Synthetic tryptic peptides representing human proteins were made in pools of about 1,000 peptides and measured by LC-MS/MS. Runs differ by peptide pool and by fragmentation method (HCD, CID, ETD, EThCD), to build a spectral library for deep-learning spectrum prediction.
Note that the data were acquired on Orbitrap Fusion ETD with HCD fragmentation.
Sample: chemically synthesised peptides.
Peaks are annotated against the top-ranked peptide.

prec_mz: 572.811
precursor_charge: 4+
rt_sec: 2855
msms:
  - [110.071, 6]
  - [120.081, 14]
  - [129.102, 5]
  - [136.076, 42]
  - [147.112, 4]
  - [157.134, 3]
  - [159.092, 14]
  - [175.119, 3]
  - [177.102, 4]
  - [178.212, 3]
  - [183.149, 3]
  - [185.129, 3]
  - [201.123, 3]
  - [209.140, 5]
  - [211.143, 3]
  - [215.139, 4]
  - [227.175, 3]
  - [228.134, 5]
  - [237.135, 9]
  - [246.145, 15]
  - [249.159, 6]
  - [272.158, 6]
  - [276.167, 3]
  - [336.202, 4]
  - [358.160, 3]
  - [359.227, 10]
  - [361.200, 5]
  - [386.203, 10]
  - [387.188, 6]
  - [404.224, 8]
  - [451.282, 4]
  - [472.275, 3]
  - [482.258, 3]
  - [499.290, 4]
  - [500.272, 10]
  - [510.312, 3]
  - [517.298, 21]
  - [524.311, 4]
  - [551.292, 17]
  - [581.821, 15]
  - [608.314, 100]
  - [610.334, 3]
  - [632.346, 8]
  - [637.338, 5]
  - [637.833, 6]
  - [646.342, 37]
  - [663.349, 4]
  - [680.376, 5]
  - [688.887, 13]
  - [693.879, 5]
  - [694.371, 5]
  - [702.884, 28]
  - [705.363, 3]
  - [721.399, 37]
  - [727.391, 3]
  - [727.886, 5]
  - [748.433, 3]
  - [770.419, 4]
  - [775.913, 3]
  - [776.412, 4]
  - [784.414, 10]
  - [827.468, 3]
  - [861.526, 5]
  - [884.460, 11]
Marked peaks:
110.07	Imm-H
120.08	Imm-F
136.08	Imm-Y
159.09	Imm-W
175.12	y1
209.14	a2
227.18	internal-LL
237.14	b2
276.17	y2
336.20	b3
358.16	internal-DEL
361.20	y6^2
404.22	y3
524.31	b9^2
551.29	y4
581.82	b10^2
608.31	y5
637.34	b11-18^2
637.83	b11-17^2
646.34	b11^2
693.88	b12-18^2
694.37	b12-17^2
702.88	b12^2
705.36	b18^3
721.40	y6
748.43	b7
775.91	b13-17^2
776.41	b13-17^2 isotope
784.41	b13^2
861.53	b8
884.46	y7
Interpretation: HVVKNGLLWDELYIGFQTR (99%)
Molecular formula: C107H162N28O28; Share of listed intensity explained: 69%; Backbone bonds with an ion: 14 of 18; Neutral mass: 2287.215 Da